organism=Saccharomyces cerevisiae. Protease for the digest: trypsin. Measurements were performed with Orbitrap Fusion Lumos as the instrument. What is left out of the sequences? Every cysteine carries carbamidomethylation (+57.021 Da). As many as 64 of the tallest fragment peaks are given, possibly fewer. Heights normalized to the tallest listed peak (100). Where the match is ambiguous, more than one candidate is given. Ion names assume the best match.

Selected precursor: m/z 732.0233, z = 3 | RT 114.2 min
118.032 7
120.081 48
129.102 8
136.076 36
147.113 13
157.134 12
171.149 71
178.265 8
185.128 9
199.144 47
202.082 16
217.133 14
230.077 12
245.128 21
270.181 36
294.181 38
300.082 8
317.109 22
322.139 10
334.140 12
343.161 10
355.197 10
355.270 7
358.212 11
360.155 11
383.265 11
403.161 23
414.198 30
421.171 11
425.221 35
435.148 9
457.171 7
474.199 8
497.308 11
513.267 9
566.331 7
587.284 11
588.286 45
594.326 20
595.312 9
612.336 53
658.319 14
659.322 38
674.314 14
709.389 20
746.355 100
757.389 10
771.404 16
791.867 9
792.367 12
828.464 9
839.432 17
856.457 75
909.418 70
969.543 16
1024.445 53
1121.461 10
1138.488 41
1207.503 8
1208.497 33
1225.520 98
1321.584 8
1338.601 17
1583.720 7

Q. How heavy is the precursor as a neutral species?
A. Result 2193.048 Da; calc: (m/z − 1.00728) × 3.

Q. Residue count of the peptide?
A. 19 residues in total.

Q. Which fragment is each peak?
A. imm. F 120.08 | y1-H2O 129.10 | imm. Y 136.08 | y1 147.11 | internal AL-CO 157.13 | a2 171.15 | internal AL 185.13 | b2 199.14 | internal SN 202.08 | internal PF-CO 217.13 | internal ND 230.08 | internal PF 245.13 | b3 270.18 | y2 294.18 | internal SND 317.11 | internal YSA 322.14 | internal LND 343.16 | a4 355.27 | internal PFI 358.21 | internal DPF 360.16 | b4 383.27 | internal ALND 414.20 | y3 425.22 | internal NDPF 474.20 | b5 497.31 | y4 588.29 | b6-H2O 594.33 | b6-NH3 595.31 | b6 612.34 | y5 659.32 | internal PFISND 674.31 | b7 709.39 | y6 746.36 | y13++ 791.87 | y13++ isotope 792.37 | a8 828.46 | b8-NH3 839.43 | b8 856.46 | y7 909.42 | b9 969.54 | y8 1024.45 | y9-NH3 1121.46 | y9 1138.49 | y10-H2O 1207.50 | y10-NH3 1208.50 | y10 1225.52 | y11-NH3 1321.58 | y11 1338.60

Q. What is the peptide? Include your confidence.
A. VVALNDPFISNDYSAYMFK
Est. probability: 99%

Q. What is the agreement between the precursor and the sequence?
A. m/z calculated: 732.0224. Resulting error: +1.3 ppm.

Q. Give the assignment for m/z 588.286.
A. m/z: 588.286 | Ion: y4 | Description: the last 4 residues (YMFK), charge 1+

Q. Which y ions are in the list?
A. y1, y2, y3, y4, y5, y6, y7, y8, y9, y10, y11 and y13.

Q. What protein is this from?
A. Glyceraldehyde-3-phosphate dehydrogenase 2 (TDH2, P00358), residues 28 to 46.